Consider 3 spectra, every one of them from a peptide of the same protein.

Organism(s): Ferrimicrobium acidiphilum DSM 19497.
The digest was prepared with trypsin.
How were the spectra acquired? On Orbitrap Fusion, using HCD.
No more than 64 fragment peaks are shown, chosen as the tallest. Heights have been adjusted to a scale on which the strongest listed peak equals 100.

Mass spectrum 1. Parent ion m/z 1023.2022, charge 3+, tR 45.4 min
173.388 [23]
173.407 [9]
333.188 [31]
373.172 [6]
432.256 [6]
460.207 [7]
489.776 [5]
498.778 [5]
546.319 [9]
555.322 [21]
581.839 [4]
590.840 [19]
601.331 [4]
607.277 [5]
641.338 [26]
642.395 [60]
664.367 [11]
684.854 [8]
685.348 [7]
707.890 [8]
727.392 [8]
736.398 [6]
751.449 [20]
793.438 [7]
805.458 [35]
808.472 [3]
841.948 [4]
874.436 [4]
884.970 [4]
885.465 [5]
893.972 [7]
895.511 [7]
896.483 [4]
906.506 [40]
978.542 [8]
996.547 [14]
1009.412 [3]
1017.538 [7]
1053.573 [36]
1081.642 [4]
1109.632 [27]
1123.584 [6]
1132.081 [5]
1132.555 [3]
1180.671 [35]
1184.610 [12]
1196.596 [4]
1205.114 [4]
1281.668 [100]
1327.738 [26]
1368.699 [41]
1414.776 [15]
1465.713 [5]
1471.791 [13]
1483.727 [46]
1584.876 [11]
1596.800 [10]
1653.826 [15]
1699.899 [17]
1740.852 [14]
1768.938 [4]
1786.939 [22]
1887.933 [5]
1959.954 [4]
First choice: AVDRLPVGSTIAFSGLDSPMFTYPLVGTR (very high, 99%)
Interpreted peaks:
173.388 [23] unassigned
173.407 [9] unassigned
333.188 [31] y3
373.172 [6] internal SGLD
432.256 [6] y4
460.207 [7] unassigned
489.776 [5] b10-H2O(2+)
498.778 [5] b10(2+)
546.319 [9] b11-H2O(2+)
555.322 [21] b5
581.839 [4] b12-H2O(2+)
590.840 [19] b12(2+)
601.331 [4] unassigned
607.277 [5] unassigned
641.338 [26] y11(2+)
642.395 [60] y6
664.367 [11] b13(2+)
684.854 [8] y12(2+)
685.348 [7] unassigned
707.890 [8] b14(2+)
727.392 [8] b15-H2O(2+)
736.398 [6] b15(2+)
751.449 [20] b7
793.438 [7] unassigned
805.458 [35] y7
808.472 [3] b8
841.948 [4] b17-NH3(2+)
874.436 [4] unassigned
884.970 [4] b18-H2O(2+)
885.465 [5] b18-NH3(2+)
893.972 [7] b18(2+)
895.511 [7] unassigned
896.483 [4] unassigned
906.506 [40] y8
978.542 [8] b10-H2O
996.547 [14] b10
1009.412 [3] unassigned
1017.538 [7] p-NH3(3+)
1053.573 [36] y9
1081.642 [4] a11
1109.632 [27] b11
1123.584 [6] unassigned
1132.081 [5] b22(2+)
1132.555 [3] unassigned
1180.671 [35] b12
1184.610 [12] y10
1196.596 [4] unassigned
1205.114 [4] unassigned
1281.668 [100] y11
1327.738 [26] b13
1368.699 [41] y12
1414.776 [15] b14
1465.713 [5] y13-H2O
1471.791 [13] b15
1483.727 [46] y13
1584.876 [11] b16
1596.800 [10] y14
1653.826 [15] y15
1699.899 [17] b17
1740.852 [14] y16
1768.938 [4] b18-H2O
1786.939 [22] b18
1887.933 [5] y17
1959.954 [4] unassigned

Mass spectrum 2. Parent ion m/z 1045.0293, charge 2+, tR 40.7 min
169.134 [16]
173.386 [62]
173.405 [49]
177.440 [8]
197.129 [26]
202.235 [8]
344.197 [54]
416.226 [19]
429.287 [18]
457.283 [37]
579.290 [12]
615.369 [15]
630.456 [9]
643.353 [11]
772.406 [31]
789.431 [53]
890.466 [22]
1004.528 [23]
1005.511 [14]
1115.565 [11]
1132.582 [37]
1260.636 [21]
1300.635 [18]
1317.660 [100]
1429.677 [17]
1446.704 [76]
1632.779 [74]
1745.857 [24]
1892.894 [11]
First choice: PVFLWEGQQNTPLYSGPR (very high, 99%)
Interpreted peaks:
169.134 [16] a2
173.386 [62] unassigned
173.405 [49] unassigned
177.440 [8] unassigned
197.129 [26] b2
202.235 [8] unassigned
344.197 [54] b3
416.226 [19] y4
429.287 [18] a4
457.283 [37] b4
579.290 [12] y5
615.369 [15] unassigned
630.456 [9] unassigned
643.353 [11] unassigned
772.406 [31] b6
789.431 [53] y7
890.466 [22] y8
1004.528 [23] y9
1005.511 [14] unassigned
1115.565 [11] unassigned
1132.582 [37] y10
1260.636 [21] y11
1300.635 [18] b11
1317.660 [100] y12
1429.677 [17] y13-NH3
1446.704 [76] y13
1632.779 [74] y14
1745.857 [24] y15
1892.894 [11] unassigned

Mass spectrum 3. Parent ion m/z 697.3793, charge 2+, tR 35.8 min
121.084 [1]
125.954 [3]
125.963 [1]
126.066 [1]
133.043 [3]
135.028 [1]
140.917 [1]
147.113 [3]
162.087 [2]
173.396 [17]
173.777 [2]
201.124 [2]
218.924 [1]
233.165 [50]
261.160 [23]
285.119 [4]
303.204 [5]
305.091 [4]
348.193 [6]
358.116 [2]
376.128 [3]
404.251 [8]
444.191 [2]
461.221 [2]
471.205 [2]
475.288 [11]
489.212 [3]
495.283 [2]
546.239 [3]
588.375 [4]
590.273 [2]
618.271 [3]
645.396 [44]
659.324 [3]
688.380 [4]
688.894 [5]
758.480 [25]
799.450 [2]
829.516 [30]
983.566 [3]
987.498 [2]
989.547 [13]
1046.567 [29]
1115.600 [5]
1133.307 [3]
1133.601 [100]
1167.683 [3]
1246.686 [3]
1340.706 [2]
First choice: FLSGC(cam)ALGLATGVK (very high, 99%)
Interpreted peaks:
121.084 [1] unassigned
125.954 [3] unassigned
125.963 [1] unassigned
126.066 [1] unassigned
133.043 [3] immonium C(cam)
135.028 [1] unassigned
140.917 [1] unassigned
147.113 [3] y1
162.087 [2] unassigned
173.396 [17] unassigned
173.777 [2] unassigned
201.124 [2] internal LS
218.924 [1] unassigned
233.165 [50] a2
261.160 [23] b2
285.119 [4] unassigned
303.204 [5] y3
305.091 [4] internal SGC(cam)
348.193 [6] b3
358.116 [2] unassigned
376.128 [3] internal SGC(cam)A
404.251 [8] y4
444.191 [2] unassigned
461.221 [2] unassigned
471.205 [2] unassigned
475.288 [11] y5
489.212 [3] unassigned
495.283 [2] unassigned
546.239 [3] unassigned
588.375 [4] y6
590.273 [2] unassigned
618.271 [3] b6-H2O
645.396 [44] y7
659.324 [3] unassigned
688.380 [4] p-H2O(2+)
688.894 [5] unassigned
758.480 [25] y8
799.450 [2] unassigned
829.516 [30] y9
983.566 [3] unassigned
987.498 [2] unassigned
989.547 [13] y10
1046.567 [29] y11
1115.600 [5] y12-H2O
1133.307 [3] unassigned
1133.601 [100] y12
1167.683 [3] unassigned
1246.686 [3] y13
1340.706 [2] unassigned

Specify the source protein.
Glycosyltransferase RgtA/B/C/D-like domain-containing protein (FEAC_29130, A0A0D8FQC8).

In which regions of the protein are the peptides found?
FLSGCALGLATGVK (278-291), AVDRLPVGSTIAFSGLDSPMFTYPLVGTR (552-580), PVFLWEGQQNTPLYSGPR (689-706).

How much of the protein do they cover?
The covered part amounts to 61 of 767 residues (8%).